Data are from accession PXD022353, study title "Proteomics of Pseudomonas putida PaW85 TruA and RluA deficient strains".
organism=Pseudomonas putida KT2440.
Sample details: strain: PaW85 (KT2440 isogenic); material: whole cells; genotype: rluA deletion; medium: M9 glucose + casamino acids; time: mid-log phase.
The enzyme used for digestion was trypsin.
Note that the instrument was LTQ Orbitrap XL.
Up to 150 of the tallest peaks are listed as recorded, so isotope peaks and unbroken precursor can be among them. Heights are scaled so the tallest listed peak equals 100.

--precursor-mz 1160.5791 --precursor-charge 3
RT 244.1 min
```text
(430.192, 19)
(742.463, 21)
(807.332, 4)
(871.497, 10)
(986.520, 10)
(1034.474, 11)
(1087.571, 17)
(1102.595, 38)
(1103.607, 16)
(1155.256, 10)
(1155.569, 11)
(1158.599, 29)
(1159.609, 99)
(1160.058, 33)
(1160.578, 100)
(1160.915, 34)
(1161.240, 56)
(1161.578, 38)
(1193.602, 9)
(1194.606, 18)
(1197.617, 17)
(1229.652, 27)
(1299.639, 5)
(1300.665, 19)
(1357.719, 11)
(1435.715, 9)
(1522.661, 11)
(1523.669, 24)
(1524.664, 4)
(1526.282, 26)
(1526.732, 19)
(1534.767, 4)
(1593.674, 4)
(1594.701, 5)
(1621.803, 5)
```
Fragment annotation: 1160.578 = p^3, 1161.240 = p^3+2i, 1161.578 = p^3+3i, 1160.915 = p^3+i, 1158.599 = y_10, 1229.652 = y_11, 1526.282 = y_27^2, 742.463 = y_6, 1087.571 = y_9, 1357.719 = y_12, 986.520 = y_8, 871.497 = y_7, 1621.803 = y_14
Best candidate: ADKNPEDALQSLKDFSVTYQAATDEPLPLFR
ID confidence: 90%
Could also be: -
Modifications: none; Molecular formula: C155H239N39O52; Calculated monoisotopic mass: 3478.7256 Da; Bonds covered: 9 of 30; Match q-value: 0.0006; From protein: Oxidoreductase (PPTS312_23030, A0A0P7D8W9); Location: 132-162; Protein's organism: Pseudomonas putida; Stretches of unproven order: A1-N4, P5-V17, T18-Y19, P26-R31